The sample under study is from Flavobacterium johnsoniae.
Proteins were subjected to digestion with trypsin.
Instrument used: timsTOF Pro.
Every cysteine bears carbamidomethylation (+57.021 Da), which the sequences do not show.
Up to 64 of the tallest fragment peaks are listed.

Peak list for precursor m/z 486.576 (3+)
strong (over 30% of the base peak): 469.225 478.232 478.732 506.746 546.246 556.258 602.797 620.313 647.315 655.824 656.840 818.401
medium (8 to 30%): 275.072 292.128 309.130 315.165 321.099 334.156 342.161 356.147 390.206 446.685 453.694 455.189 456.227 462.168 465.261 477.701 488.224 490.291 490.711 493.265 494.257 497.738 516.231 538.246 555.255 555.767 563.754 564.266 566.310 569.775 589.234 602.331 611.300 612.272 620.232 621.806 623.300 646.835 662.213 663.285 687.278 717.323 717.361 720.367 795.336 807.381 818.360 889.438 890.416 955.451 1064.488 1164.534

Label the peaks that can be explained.
y6 (602.331), y7 +D (717.361), y8 +T (818.401), y9 +H (955.451), y9++ (478.232), y10++ +G (506.746), y11++ +N (563.754), y12++ +I (620.313), y13++ +A (655.824), y3-NH3 (315.165), y9-H2O++ (469.225), y10-H2O++ (497.738), y12-H2O++ (611.300), b6-NH3 (623.300), b11-NH3++ (555.255), b12-NH3++ (612.272), b13-H2O++ (647.315), int. NGH (309.130)

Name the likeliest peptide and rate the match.
FAINGHTDNVGNAK [0.99]